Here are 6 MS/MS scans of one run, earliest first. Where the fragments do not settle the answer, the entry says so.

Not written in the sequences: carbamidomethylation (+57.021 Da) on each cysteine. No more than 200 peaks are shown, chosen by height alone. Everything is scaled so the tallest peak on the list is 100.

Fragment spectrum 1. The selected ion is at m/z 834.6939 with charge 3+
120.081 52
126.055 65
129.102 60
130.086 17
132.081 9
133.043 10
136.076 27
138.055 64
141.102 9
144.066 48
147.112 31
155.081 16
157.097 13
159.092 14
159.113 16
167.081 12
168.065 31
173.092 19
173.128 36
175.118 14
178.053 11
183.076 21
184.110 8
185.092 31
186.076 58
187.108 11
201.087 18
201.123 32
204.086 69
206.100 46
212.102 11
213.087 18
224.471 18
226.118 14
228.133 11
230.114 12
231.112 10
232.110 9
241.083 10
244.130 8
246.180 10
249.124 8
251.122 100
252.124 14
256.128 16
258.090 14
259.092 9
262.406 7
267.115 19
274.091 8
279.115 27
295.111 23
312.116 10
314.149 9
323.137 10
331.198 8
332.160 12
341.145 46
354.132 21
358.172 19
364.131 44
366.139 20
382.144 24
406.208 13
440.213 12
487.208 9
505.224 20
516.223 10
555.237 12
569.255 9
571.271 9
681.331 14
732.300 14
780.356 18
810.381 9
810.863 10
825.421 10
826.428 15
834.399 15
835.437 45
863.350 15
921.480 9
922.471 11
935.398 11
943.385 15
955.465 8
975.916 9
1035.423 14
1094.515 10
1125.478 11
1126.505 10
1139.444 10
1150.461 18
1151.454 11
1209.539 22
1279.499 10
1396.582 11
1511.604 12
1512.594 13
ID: MFTTAPDQVDKEDEDFQES[Formyl]NK - 0.40 / anything else - 0.60
Observed mass: 2501.060 Da
Annotation: [(120.081, "immonium F"), (129.102, "y1-H2O"), (130.086, "y1-NH3"), (147.112, "y1"), (244.130, "y2-NH3"), (251.122, "a2"), (252.124, "a2 isotope"), (279.115, "b2"), (358.172, "y3-H2O"), (505.224, "y4"), (780.356, "y6"), (935.398, "b16^2"), (975.916, "y16^2"), (1139.444, "y9"), (1396.582, "y11"), (1511.604, "y12")]

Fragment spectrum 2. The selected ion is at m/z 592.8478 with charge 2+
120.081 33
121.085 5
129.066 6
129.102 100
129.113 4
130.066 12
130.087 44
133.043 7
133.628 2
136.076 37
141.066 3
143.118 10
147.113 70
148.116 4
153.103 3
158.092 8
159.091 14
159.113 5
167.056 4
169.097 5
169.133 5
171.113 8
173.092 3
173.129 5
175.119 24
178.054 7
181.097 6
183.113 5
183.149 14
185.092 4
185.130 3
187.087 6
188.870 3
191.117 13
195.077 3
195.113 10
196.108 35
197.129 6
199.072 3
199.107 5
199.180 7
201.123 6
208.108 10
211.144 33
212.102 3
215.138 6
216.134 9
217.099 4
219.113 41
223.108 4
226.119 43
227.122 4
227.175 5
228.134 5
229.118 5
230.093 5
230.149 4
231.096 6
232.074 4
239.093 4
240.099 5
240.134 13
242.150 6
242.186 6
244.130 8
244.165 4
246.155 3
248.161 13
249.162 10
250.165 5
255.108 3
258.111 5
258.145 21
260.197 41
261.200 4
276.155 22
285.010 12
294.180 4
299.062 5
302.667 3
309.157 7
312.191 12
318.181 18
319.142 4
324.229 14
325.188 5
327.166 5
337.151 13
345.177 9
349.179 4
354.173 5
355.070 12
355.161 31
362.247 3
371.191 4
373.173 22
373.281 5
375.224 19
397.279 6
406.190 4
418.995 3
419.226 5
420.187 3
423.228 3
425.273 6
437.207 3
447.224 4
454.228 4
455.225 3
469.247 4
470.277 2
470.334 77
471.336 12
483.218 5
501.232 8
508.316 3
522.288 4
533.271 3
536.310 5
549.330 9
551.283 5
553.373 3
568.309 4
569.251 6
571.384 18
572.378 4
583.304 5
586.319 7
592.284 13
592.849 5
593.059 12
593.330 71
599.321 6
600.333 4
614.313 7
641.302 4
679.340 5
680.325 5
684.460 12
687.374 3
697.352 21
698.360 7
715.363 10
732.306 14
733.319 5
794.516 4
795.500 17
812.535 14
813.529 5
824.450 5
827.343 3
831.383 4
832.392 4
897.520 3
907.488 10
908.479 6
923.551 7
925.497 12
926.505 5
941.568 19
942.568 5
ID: [Formyl]-SKEQLTPLIK - 0.75 / S[Formyl]KEQLTPLIK - 0.10
The peaks do not settle the modification site.
Source protein: Apolipoprotein A-II (APOA2, P02652); Position in protein: 68-77; Organism: Homo sapiens; Observed mass: 1183.681 Da
Annotation for the leading candidate: [(129.102, "y1-H2O"), (130.087, "y1-NH3"), (147.113, "y1"), (148.116, "y1 isotope"), (216.134, "a2"), (226.119, "b2-H2O"), (227.122, "b2-H2O isotope"), (242.186, "y2-H2O"), (244.130, "b2"), (260.197, "y2"), (261.200, "y2 isotope"), (294.180, "internal-LTP-H2O"), (312.191, "internal-LTP"), (324.229, "internal-PLI"), (345.177, "a3"), (349.179, "b6-H2O^2"), (355.161, "b3-H2O"), (371.191, "internal-EQL"), (373.173, "b3"), (373.281, "y3"), (425.273, "internal-LTPL"), (470.334, "y4"), (471.336, "y4 isotope"), (483.218, "b4-H2O"), (501.232, "b4"), (553.373, "y5-H2O"), (571.384, "y5"), (586.319, "a5"), (592.849, "precursor^2"), (614.313, "b5"), (684.460, "y6"), (697.352, "b6-H2O"), (698.360, "b6-H2O isotope"), (715.363, "b6"), (794.516, "y7-H2O"), (795.500, "y7-NH3"), (907.488, "b8-H2O"), (908.479, "b8-NH3"), (923.551, "y8-H2O"), (925.497, "b8"), (926.505, "b8 isotope"), (941.568, "y8"), (942.568, "y8 isotope")]

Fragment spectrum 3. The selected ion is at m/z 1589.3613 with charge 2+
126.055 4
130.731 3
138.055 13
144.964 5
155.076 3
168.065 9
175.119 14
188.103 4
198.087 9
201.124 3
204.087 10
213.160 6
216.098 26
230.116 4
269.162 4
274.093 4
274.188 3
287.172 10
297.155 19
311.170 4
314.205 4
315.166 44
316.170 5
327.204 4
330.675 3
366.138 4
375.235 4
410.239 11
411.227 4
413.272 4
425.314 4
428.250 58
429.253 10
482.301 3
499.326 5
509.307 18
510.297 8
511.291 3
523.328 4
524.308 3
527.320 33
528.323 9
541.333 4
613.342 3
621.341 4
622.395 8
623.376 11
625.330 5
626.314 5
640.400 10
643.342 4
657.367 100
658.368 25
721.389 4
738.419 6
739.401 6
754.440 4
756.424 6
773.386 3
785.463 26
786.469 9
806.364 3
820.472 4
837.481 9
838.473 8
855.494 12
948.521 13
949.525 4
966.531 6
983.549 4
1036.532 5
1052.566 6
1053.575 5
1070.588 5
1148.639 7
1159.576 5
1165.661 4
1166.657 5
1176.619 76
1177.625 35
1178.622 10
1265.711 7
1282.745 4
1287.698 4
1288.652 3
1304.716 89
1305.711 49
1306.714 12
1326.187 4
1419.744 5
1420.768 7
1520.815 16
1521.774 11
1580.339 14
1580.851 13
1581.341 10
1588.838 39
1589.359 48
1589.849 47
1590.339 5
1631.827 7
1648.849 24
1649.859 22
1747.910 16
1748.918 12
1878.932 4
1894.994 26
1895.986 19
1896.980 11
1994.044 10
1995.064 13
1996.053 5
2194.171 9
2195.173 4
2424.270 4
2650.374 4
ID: NTVLVLNTQSLVFVQTDKPMYKPGQTVR isolated at M+1 - 0.99
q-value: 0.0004; Source protein: Pregnancy zone protein (PZP, P20742); Position in protein: 117-144; Organism: Homo sapiens; Observed mass: 3176.708 Da (M+1 peak)
Annotation: [(175.119, "y1"), (188.103, "a2"), (198.087, "b2-H2O"), (201.124, "internal-TV"), (213.160, "internal-VL"), (216.098, "b2"), (274.188, "y2"), (287.172, "a3"), (297.155, "b3-H2O"), (314.205, "internal-TVL"), (315.166, "b3"), (316.170, "b3 isotope"), (327.204, "internal-VLN"), (375.235, "y3"), (410.239, "b4-H2O"), (411.227, "b4-NH3"), (425.314, "internal-VLVL"), (428.250, "b4"), (429.253, "b4 isotope"), (499.326, "a5"), (509.307, "b5-H2O"), (510.297, "b5-NH3"), (527.320, "b5"), (528.323, "b5 isotope"), (622.395, "b6-H2O"), (623.376, "b6-NH3"), (640.400, "b6"), (657.367, "y6"), (658.368, "y6 isotope"), (754.440, "b7"), (785.463, "y7"), (786.469, "y7 isotope"), (837.481, "b8-H2O"), (838.473, "b8-NH3"), (855.494, "b8"), (948.521, "y8"), (949.525, "y8 isotope"), (966.531, "b9-NH3"), (983.549, "b9"), (1052.566, "b10-H2O"), (1053.575, "b10-H2O isotope"), (1070.588, "b10"), (1165.661, "b11-H2O"), (1166.657, "b11-H2O isotope"), (1176.619, "y10"), (1177.625, "y10 isotope"), (1178.622, "y10 2nd isotope"), (1265.711, "b12-NH3"), (1282.745, "b12"), (1287.698, "y11-NH3"), (1304.716, "y11"), (1305.711, "y11 isotope"), (1306.714, "y11 2nd isotope"), (1419.744, "y12"), (1580.339, "precursor-NH3^2"), (1580.851, "precursor-NH3^2 isotope"), (1581.341, "precursor-NH3^2 2nd isotope"), (1631.827, "y14-NH3"), (1648.849, "y14"), (1649.859, "y14 isotope"), (1747.910, "y15"), (1748.918, "y15 isotope"), (1894.994, "y16"), (1895.986, "y16 isotope"), (1896.980, "y16 2nd isotope"), (1994.044, "y17"), (1995.064, "y17 isotope"), (1996.053, "y17 2nd isotope"), (2194.171, "y19"), (2195.173, "y19 isotope")]

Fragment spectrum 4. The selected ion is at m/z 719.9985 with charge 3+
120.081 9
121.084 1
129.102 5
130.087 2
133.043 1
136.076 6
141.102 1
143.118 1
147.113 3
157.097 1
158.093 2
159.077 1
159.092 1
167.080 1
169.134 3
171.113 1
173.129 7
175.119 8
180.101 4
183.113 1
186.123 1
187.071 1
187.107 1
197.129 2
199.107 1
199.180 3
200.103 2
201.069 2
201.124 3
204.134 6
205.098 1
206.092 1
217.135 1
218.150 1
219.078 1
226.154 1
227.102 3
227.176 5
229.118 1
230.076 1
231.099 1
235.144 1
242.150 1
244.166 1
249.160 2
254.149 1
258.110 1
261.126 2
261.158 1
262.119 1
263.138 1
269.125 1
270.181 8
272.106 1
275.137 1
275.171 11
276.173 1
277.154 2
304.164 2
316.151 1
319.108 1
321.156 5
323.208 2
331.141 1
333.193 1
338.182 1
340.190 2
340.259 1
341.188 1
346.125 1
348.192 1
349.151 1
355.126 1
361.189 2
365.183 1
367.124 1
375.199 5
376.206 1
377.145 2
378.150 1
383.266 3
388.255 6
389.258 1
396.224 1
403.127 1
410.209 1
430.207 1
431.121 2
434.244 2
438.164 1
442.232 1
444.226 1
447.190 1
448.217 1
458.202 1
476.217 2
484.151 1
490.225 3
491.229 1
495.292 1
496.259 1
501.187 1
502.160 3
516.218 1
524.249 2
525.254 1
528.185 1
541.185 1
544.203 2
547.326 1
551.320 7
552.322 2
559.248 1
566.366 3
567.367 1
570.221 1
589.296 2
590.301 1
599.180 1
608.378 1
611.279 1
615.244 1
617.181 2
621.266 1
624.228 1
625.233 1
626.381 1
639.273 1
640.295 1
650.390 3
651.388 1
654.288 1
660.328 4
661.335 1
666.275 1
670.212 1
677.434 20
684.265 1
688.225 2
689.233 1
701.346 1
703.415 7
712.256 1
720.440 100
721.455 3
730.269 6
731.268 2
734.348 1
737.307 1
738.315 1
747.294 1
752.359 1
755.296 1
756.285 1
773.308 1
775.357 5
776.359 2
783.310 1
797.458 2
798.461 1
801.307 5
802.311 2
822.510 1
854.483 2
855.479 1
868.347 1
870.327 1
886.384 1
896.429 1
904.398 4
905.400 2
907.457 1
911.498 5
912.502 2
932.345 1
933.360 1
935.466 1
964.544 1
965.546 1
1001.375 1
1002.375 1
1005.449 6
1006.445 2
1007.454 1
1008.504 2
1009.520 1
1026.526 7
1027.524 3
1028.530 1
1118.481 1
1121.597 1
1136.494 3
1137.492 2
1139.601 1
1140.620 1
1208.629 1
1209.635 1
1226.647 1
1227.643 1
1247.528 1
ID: IM[Oxidation]N[Ammonia-loss]GEADAMSLDGGFVYIAGK - 0.70 / anything else - 0.30
Observed mass: 2156.974 Da
Annotation: [(120.081, "immonium F"), (121.084, "immonium F isotope"), (129.102, "y1-H2O"), (130.087, "y1-NH3"), (136.076, "immonium Y"), (147.113, "y1"), (186.123, "y2-H2O"), (187.107, "y2-NH3"), (197.129, "b2-CH4SO"), (204.134, "y2"), (230.076, "internal-DGG"), (242.150, "internal-IAG"), (258.110, "internal-GEA"), (261.126, "b2"), (262.119, "internal-GGF"), (275.171, "y3"), (276.173, "y3 isotope"), (304.164, "internal-GFV"), (316.151, "internal-SLD"), (348.192, "internal-YIA"), (355.126, "internal-N[Ammonia-loss]GEA"), (361.189, "internal-GGFV"), (377.145, "internal-DGGF"), (378.150, "internal-DGGF isotope"), (388.255, "y4"), (389.258, "y4 isotope"), (410.209, "internal-FVY"), (431.121, "internal-M[Oxidation]N[Ammonia-loss]GE"), (447.190, "internal-MSLD"), (544.203, "b5"), (551.320, "y5"), (552.322, "y5 isotope"), (615.244, "b6"), (650.390, "y6"), (651.388, "y6 isotope"), (666.275, "b7-CH4SO"), (712.256, "b7-H2O"), (730.269, "b7"), (731.268, "b7 isotope"), (737.307, "b8-CH4SO"), (738.315, "b8-CH4SO isotope"), (773.308, "a8"), (797.458, "y7"), (798.461, "y7 isotope"), (801.307, "b8"), (802.311, "b8 isotope"), (854.483, "y8"), (855.479, "y8 isotope"), (868.347, "b9-CH4SO"), (911.498, "y9"), (912.502, "y9 isotope"), (932.345, "b9"), (1001.375, "b10-H2O"), (1002.375, "b10-H2O isotope"), (1008.504, "y10-H2O"), (1026.526, "y10"), (1027.524, "y10 isotope"), (1028.530, "y10 2nd isotope"), (1121.597, "y11-H2O"), (1139.601, "y11"), (1208.629, "y12-H2O"), (1209.635, "y12-H2O isotope"), (1226.647, "y12"), (1227.643, "y12 isotope")]

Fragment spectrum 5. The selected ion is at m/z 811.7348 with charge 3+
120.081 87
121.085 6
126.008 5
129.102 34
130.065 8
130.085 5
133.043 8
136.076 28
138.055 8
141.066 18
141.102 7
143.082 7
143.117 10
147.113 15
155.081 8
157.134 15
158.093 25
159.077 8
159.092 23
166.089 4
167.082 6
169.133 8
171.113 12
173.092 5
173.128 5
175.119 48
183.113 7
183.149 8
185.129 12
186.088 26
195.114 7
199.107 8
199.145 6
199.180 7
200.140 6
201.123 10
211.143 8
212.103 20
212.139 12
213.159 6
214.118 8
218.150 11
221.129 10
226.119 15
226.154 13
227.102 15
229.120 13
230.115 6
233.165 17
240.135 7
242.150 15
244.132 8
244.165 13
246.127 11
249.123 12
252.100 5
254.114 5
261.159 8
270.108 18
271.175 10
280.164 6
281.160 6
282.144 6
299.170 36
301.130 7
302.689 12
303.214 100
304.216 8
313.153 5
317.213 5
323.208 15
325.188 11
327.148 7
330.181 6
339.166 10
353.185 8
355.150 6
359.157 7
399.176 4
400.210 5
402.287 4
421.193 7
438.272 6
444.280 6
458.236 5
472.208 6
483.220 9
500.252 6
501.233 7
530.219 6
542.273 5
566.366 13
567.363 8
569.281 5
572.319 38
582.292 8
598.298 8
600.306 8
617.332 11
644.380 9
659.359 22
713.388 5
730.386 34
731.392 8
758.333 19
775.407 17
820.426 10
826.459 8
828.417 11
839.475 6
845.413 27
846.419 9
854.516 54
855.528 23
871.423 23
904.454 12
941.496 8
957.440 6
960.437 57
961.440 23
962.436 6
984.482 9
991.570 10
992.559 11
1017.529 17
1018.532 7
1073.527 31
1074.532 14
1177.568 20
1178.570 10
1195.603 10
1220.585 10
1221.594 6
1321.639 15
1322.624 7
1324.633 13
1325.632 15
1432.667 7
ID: unidentified
Observed mass: 2432.183 Da

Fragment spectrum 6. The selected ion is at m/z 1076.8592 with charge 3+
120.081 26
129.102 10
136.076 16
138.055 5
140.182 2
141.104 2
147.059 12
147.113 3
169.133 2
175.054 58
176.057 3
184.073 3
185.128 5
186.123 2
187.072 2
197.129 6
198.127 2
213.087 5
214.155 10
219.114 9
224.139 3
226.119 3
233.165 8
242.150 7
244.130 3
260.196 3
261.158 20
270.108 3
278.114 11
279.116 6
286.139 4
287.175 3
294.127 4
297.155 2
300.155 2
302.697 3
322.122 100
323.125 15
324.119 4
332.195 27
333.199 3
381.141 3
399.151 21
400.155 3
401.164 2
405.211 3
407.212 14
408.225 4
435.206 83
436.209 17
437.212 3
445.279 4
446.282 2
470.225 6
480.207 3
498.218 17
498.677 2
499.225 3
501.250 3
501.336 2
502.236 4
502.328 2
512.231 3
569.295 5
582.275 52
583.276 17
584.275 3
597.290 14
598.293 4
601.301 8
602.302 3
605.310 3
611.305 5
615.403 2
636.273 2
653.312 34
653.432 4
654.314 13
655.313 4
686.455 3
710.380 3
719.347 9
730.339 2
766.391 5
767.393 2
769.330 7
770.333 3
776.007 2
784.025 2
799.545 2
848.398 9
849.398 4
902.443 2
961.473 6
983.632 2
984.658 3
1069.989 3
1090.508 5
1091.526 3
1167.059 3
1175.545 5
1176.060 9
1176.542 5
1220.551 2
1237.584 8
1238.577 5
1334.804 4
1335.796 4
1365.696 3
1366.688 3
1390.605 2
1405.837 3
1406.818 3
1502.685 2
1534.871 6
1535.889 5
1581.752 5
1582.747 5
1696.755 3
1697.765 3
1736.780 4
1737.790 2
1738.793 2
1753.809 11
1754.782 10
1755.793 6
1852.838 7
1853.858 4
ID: [Carbamyl]-MFIFAILPDGEVVGDSEKFEIENCLANK - 0.90
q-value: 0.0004; Source protein: Pregnancy zone protein (PZP, P20742); Position in protein: 536-563; Organism: Homo sapiens; Observed mass: 3227.556 Da
Annotation: [(120.081, "immonium F"), (129.102, "y1-H2O"), (147.059, "a1"), (147.113, "y1"), (175.054, "b1"), (176.057, "b1 isotope"), (185.128, "internal-AI"), (187.072, "internal-GE"), (213.087, "internal-PD"), (219.114, "internal-FA"), (244.130, "y2-NH3"), (261.158, "y2"), (270.108, "internal-PDG"), (286.139, "internal-GEV"), (294.127, "a2"), (322.122, "b2"), (323.125, "b2 isotope"), (332.195, "y3"), (333.199, "y3 isotope"), (399.151, "internal-PDGE"), (400.155, "internal-PDGE isotope"), (401.164, "internal-DGEV"), (405.211, "internal-EKF"), (407.212, "a3"), (408.225, "internal-FIF"), (435.206, "b3"), (436.209, "b3 isotope"), (437.212, "b3 2nd isotope"), (445.279, "y4"), (446.282, "y4 isotope"), (498.218, "internal-PDGEV"), (499.225, "internal-PDGEV isotope"), (582.275, "b4"), (583.276, "b4 isotope"), (584.275, "b4 2nd isotope"), (597.290, "internal-PDGEVV"), (598.293, "internal-PDGEVV isotope"), (605.310, "y5"), (653.312, "b5"), (654.314, "b5 isotope"), (655.313, "b5 2nd isotope"), (719.347, "y6"), (766.391, "b6"), (767.393, "b6 isotope"), (848.398, "y7"), (849.398, "y7 isotope"), (961.473, "y8"), (1090.508, "y9"), (1175.545, "y21^2"), (1220.551, "y10-NH3"), (1237.584, "y10"), (1238.577, "y10 isotope"), (1365.696, "y11"), (1366.688, "y11 isotope"), (1581.752, "y13"), (1582.747, "y13 isotope"), (1696.755, "y14"), (1697.765, "y14 isotope"), (1736.780, "y15-NH3"), (1737.790, "y15-NH3 isotope"), (1738.793, "y15-NH3 2nd isotope"), (1753.809, "y15"), (1852.838, "y16")]

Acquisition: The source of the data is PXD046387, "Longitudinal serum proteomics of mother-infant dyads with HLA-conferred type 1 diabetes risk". The sample analysed here came from Homo sapiens. Serum proteomes were profiled longitudinally in mother-infant dyads with HLA-conferred type 1 diabetes susceptibility, where infants were weaned to extensively hydrolyzed or regular infant formula. Maternal samples were taken in pregnancy, at delivery and postpartum, and infant samples from cord blood onward, to study feeding effects, dyad correlations and perinatal and age-related changes. Serum diluted in 8 M urea, reduced (DTT), alkylated (IAA), trypsin digested, SepPak desalted; 500 ng on EASY-nLC 1200 with 40 cm C18 column, Q Exactive HF, data-dependent top-15 HCD. Proteolysis was carried out with trypsin. MS2 spectra: HCD, acquired on Q Exactive HF.